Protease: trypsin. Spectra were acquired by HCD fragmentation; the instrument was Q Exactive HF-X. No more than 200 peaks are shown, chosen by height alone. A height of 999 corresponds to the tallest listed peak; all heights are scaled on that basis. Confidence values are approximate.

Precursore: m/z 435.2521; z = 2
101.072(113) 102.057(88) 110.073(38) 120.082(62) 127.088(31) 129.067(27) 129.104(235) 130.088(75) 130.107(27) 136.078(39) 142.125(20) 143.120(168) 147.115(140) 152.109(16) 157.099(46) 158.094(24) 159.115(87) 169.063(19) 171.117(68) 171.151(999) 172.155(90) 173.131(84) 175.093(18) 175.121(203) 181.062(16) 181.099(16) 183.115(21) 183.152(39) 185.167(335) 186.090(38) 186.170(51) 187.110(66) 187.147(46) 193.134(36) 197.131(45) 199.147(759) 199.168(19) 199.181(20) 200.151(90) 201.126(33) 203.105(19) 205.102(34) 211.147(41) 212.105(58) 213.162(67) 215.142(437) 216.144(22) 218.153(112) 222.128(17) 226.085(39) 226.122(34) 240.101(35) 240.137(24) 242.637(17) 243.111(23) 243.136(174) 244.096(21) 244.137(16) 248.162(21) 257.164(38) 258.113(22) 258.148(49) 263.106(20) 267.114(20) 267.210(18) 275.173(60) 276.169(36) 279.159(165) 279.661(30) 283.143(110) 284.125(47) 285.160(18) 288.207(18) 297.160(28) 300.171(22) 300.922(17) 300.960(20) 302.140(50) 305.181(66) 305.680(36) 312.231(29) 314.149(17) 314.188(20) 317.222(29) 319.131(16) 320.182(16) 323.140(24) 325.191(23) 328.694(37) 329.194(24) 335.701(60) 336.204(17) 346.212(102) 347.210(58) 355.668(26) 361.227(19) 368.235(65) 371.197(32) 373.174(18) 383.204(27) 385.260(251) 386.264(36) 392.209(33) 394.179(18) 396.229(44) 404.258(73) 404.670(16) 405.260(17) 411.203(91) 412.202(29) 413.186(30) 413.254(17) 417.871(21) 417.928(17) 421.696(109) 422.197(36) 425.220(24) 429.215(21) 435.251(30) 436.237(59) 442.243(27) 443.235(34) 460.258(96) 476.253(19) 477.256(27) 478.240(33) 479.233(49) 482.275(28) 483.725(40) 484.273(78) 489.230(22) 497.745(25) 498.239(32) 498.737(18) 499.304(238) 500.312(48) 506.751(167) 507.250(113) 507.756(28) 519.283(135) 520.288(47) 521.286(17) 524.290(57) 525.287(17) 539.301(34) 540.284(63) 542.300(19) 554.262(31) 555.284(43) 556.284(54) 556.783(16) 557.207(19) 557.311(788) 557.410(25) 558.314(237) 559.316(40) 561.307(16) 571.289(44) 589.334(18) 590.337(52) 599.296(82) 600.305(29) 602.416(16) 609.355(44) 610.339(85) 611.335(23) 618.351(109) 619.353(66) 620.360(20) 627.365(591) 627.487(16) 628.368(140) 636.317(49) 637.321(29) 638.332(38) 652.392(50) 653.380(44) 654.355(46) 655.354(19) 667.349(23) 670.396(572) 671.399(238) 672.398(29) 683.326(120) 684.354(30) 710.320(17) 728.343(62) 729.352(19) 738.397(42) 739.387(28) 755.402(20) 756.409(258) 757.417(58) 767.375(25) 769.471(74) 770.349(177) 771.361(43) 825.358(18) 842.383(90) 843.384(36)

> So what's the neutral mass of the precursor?
The calculation (m/z − 1.00728) × 2 returns 868.490 Da.

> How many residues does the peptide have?
7 amino acid residues.

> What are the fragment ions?
y5 at 627.365; a2 at 215.142; y6 at 756.409; y3 at 385.260; y4 at 499.304; y1 at 175.121; b2 at 243.136; y5 iso1 at 628.368; Q immonium at 101.072; E immonium at 102.057; y5-NH3 at 610.339; y3-NH3 at 368.235; y6 iso1 at 757.417; y4 iso1 at 500.312; y6-H2O at 738.397; y3 iso1 at 386.264; b3 at 371.197; precursor^2 at 435.251; y6-NH3 at 739.387; y4-NH3 at 482.275; y1-NH3 at 158.094; int(NPL) at 325.191; a2 iso1 at 216.144; y5^2 at 314.188; y2 at 288.207

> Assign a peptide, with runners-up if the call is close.
LEQNPLR
ID confidence: 0.99
Another precursor seems to contribute: ANKQELVDSVAK/3 at m/z 434.58, with y1 at 147.115; b2 at 186.090; y2 at 218.153; y3 at 317.222; y4 at 404.258; b4 at 442.243; y5 at 519.283; b5 at 571.289; y6 at 618.351